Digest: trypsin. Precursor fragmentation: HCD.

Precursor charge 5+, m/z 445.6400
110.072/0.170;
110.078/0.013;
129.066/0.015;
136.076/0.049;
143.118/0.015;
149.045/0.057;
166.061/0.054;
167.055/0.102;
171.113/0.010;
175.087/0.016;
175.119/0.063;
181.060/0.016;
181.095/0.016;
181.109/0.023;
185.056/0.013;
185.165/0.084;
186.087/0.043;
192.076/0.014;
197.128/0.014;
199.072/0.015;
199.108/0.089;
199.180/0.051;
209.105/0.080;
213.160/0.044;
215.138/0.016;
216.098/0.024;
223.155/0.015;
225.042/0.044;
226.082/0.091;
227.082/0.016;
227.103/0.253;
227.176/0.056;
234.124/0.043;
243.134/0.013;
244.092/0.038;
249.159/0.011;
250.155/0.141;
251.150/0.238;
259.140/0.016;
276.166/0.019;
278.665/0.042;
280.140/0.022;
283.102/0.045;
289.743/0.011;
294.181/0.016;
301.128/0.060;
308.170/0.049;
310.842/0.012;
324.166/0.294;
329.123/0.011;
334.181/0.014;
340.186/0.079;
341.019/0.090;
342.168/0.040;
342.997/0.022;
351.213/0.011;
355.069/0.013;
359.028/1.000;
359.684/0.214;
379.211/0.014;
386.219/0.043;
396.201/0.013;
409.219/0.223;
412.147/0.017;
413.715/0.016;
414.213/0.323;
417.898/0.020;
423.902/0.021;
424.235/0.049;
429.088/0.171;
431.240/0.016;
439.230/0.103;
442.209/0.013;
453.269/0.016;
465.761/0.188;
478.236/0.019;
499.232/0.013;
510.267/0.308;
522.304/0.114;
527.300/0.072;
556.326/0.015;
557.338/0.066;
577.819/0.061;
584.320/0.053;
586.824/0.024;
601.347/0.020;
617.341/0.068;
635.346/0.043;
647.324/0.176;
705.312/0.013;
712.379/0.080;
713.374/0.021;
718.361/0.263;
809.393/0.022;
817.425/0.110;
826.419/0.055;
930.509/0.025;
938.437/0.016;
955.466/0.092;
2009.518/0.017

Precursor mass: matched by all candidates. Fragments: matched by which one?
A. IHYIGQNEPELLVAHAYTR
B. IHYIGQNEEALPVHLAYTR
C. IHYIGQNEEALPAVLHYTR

Option A: IHYIGQNEPELLVAHAYTR.

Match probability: 0.90
Peak annotations: 175.119 is y1+; 276.166 is y2+; 439.230 is y3+; 510.267 is y4+; 647.324 is y5+; 324.166 is y5++; 718.361 is y6+; 359.684 is y6++; 817.425 is y7+; 409.219 is y7++; 930.509 is y8+; 465.761 is y8++; 310.842 is y8+++; 522.304 is y9++; 586.824 is y10++; 635.346 is y11++; 423.902 is y11+++; 251.150 is b2+; 414.213 is b3+; 527.300 is b4+; 584.320 is b5+; 712.379 is b6+; 826.419 is b7+; 413.715 is b7++; 955.466 is b8+; 478.236 is b8++; 259.140 is y2-NH3+; 577.819 is y10-H2O++; 396.201 is b3-H2O+; 809.393 is b7-NH3+; 938.437 is b8-NH3+; 223.155 is a2+; 386.219 is a3+; 556.326 is a5+; 143.118 is int IG-CO; 171.113 is int IG; 181.109 is int AH-CO; 185.165 is int LV-CO; 186.087 is int GQ; 199.108 is int EP-CO; 199.180 is int LL-CO; 209.105 is int AH; 213.160 is int LV; 215.138 is int EL-CO; 216.098 is int NE-CO; 226.082 is int NE-H2O; 227.103 is int EP; 227.176 is int LL; 243.134 is int EL; 244.092 is int NE; 280.140 is int AHA; 301.128 is int HY; 308.170 is int VAH; 340.186 is int PEL; 379.211 is int VAHA; 453.269 is int PELL; 110.072 is immonium H; 136.076 is immonium Y